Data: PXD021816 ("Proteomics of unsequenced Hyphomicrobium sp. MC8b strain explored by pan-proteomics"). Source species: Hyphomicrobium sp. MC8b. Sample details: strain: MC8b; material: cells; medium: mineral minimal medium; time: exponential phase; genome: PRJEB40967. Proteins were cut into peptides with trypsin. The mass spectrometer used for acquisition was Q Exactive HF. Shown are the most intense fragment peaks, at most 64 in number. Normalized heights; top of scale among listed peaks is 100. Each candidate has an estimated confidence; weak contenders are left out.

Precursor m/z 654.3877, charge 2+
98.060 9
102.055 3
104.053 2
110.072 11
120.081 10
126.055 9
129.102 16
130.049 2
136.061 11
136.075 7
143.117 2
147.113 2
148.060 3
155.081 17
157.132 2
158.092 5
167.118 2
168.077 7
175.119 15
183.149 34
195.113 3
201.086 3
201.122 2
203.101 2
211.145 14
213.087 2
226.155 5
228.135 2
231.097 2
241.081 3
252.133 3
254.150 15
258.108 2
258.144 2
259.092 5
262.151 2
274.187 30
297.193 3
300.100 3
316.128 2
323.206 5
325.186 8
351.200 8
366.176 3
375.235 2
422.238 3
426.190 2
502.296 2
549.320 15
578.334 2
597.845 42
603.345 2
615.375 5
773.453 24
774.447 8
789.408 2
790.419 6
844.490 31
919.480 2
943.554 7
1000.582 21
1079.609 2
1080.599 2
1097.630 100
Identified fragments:
- y1, 175.119
- y2, 274.187
- y4, 502.296
- y5, 615.375
- y7, 773.453
- y8, 844.490
- y9, 943.554
- y10, 1000.582
- y11, 1097.630
- y11²⁺, 549.320
- y12²⁺, 597.845
- b2, 211.145
- y1-NH3, 158.092
- y11-H2O, 1079.609
- y11-NH3, 1080.599
- a2, 183.149
- int(PG), 155.081
- int(PP-CO), 167.118
- int(PP), 195.113
- int(GVA), 228.135
- int(PPG), 252.133
- int(PGV), 254.150
- int(PGVA), 325.186
- int(PPGV), 351.200
- int(PPGVA), 422.238
- immonium E, 102.055
Candidates:
1. LPPGVAGTIVEVR - 99%
Mods: none
Formula: C59H102N16O17
Error: -0.0 ppm
Explained intensity: 71%
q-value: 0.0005
Protein match: DNA-directed RNA polymerase subunit beta (rpoB, N0BCF3)
Protein positions: 928-940